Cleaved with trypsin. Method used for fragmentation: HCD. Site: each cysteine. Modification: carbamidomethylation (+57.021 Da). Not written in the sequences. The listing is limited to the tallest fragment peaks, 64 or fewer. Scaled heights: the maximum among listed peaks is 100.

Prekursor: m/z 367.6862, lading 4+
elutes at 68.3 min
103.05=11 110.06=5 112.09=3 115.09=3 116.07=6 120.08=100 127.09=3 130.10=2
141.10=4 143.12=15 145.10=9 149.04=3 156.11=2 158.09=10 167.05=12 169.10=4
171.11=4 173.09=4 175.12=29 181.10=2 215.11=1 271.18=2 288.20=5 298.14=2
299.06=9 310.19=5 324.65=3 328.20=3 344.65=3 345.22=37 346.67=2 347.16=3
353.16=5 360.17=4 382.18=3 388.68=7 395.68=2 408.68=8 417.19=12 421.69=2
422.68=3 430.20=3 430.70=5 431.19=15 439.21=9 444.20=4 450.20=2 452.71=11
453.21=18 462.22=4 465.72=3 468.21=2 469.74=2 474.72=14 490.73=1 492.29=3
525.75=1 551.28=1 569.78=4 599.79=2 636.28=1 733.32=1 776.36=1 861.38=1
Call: YLAGNQEQEFLR
How sure: 0.40
Also possible: n/a
Peak labels:
112.09: R-NH3 immonium
120.08: F immonium
158.09: y1-NH3
175.12: y1
271.18: y2-NH3
288.20: y2
776.36: b7